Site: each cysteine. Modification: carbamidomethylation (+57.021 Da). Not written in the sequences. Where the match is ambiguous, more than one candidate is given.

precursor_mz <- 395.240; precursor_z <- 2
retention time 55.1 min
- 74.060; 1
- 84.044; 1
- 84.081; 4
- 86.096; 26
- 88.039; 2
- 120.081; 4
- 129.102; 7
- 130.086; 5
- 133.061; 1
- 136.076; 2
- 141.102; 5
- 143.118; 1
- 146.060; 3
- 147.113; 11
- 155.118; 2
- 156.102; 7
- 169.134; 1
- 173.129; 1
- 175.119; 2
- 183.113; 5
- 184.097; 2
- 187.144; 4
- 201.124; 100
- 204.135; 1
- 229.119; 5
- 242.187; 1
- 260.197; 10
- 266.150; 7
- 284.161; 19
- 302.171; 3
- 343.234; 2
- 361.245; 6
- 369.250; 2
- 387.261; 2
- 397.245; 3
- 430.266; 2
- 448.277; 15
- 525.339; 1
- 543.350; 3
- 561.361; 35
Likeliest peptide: DILSTIK
How sure: 98%
Also possible: none in contention
Modifications: none | Chemical formula: C35H64N8O12 | Theoretical neutral mass: 788.4644 Da | Intensity explained: 82% | Cleavages seen: 5 of 6 | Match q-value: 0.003 | Precursor neutral mass: 788.465 Da
Fragment matches: 147.113 y1; 260.197 y2; 361.245 y3; 448.277 y4; 561.361 y5; 229.119 b2; 129.102 y1-H2O; 130.086 y1-NH3; 242.187 y2-H2O; 343.234 y3-H2O; 430.266 y4-H2O; 543.350 y5-H2O; 88.039 a1; 201.124 a2; 284.161 internal LST-H2O; 302.171 internal LST; 74.060 immonium T; 84.081 immonium K-NH3; 86.096 immonium L/I

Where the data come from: Sample organism: Lathyrus oleraceus. Digestion of the proteins employed trypsin. Mass spectrometer used: Orbitrap Eclipse.